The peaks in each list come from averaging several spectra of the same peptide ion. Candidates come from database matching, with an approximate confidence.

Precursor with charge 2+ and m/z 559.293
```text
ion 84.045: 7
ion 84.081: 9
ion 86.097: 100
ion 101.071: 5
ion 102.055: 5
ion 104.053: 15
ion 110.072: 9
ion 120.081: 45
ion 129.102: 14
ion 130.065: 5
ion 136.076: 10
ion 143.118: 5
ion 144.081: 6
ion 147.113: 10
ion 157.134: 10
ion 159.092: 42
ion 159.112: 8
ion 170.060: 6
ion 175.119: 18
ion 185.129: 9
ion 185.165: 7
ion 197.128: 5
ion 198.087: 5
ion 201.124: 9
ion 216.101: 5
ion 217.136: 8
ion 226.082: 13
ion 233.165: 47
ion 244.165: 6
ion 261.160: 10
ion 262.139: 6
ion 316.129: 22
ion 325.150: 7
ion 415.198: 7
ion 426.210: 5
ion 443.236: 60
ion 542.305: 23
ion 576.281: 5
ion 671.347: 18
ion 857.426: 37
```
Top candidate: FIWEVPGGGR - 99%
Modified residues: none
Calculated mass: 1116.5716 Da
Source protein: Flagellar protein FlhE (flhE, P76297)
Protein positions: 104-113
Species: Escherichia coli
Fragment ions: 86.097 -> imm L/I, 443.236 -> y5, 233.165 -> a2, 120.081 -> imm F, 159.092 -> imm W, 857.426 -> y8, 542.305 -> y6, 316.129 -> internal WE, 671.347 -> y7, 175.119 -> y1, 261.160 -> b2, 84.045 -> imm E-H2O, 415.198 -> internal WEV, 197.128 -> internal VP, 576.281 -> b4, 426.210 -> y5-NH3, 102.055 -> imm E

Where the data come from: Organism of origin: Escherichia coli. Method used for fragmentation: HCD.